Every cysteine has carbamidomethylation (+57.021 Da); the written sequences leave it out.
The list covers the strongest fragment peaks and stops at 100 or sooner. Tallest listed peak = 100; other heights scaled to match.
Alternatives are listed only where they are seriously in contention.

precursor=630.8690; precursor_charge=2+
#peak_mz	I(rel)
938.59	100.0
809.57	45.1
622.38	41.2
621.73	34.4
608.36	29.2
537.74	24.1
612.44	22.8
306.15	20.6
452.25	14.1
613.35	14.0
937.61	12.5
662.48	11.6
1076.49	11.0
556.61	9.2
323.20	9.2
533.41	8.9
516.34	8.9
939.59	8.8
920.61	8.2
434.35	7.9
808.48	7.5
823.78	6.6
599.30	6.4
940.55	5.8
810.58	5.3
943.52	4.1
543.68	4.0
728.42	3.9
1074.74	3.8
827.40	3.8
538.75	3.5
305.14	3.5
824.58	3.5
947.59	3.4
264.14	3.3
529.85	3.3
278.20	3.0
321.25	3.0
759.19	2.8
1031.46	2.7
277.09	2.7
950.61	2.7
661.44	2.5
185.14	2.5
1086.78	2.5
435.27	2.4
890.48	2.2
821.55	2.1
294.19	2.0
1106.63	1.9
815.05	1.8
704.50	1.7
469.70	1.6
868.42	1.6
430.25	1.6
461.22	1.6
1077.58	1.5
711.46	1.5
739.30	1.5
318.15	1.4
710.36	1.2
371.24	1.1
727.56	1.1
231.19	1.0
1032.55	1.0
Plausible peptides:
  WK[+8.0142]EFEVIK[+8.0142]R[+10.0083] [0.99]
Backbone bonds with an ion: 8 of 8
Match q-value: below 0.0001
Species: Staphylococcus aureus
Precursor neutral mass: 1259.723 Da
Residues the ladder does not order: none
Fragment annotation: 185.14 (y1), 305.14 (b2-H2O), 306.15 (b2-NH3), 321.25 (y2), 323.20 (b2), 434.35 (y3), 452.25 (b3), 516.34 (y4-NH3), 533.41 (y4), 537.74 (y8++), 599.30 (b4), 621.73 (precursor-H2O++), 662.48 (y5), 710.36 (b5-H2O), 728.42 (b5), 809.57 (y6), 810.58 (y6 13C), 827.40 (b6), 920.61 (y7-H2O), 938.59 (y7), 939.59 (y7 13C), 940.55 (b7), 1074.74 (y8), 1076.49 (b8), 1077.58 (b8 13C)

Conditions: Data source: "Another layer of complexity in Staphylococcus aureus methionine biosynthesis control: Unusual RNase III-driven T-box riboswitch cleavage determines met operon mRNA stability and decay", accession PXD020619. Source species: Staphylococcus aureus subsp. aureus str. Newman. The digesting enzyme was trypsin. Fragment tolerance: 0.5 m/z.